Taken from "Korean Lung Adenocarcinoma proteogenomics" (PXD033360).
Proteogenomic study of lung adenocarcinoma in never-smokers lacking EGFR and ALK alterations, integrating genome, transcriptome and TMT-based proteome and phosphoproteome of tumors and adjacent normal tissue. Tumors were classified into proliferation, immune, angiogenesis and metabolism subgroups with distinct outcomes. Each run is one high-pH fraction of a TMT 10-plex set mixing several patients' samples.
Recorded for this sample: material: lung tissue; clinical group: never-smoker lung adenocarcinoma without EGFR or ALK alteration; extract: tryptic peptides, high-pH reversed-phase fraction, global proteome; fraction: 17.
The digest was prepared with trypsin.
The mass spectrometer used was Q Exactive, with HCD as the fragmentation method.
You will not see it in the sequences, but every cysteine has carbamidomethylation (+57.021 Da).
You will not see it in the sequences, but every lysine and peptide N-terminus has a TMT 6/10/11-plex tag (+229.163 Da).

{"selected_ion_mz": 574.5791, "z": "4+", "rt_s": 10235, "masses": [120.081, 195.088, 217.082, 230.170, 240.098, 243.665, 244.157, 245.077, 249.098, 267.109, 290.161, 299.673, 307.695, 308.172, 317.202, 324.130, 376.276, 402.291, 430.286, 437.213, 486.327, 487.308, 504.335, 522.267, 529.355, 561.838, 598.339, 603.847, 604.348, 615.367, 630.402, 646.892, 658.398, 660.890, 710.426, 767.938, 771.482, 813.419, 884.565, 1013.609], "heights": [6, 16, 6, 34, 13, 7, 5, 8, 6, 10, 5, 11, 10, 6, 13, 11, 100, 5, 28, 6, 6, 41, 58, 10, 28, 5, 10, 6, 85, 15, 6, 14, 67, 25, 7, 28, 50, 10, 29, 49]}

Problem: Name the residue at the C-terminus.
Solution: Lysine [K].

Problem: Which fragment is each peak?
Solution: int. HG (195.088); int. DE-28 (217.082); cleaved tag (230.170); y2-17^2 (244.157); int. DE (245.077); int. EH-18 (249.098); int. EH (267.109); int. HGL (308.172); b1 (317.202); int. EHG (324.130); y1 (376.276); a2 (402.291); b2 (430.286); int. IEHG (437.213); y2-18 (486.327); y2-17 (487.308); y2 (504.335); b3 (529.355); b9^2 (604.348); y3-17 (615.367); a4 (630.402); b4 (658.398); b10^2 (660.890); b11^2 (710.426); b12^2 (767.938); b5 (771.482); b6 (884.565); b7 (1013.609)

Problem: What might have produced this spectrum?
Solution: SLVEIIEHGLVDEQQK (very high)

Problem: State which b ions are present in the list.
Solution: b1, b2, b3, b4, b5, b6, b7, b9, b10, b11 and b12.

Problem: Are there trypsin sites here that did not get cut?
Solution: Zero missed sites.

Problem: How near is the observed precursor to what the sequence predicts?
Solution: The expected m/z is 574.5795, making the error -0.6 ppm.

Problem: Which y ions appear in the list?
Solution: y1 and y2.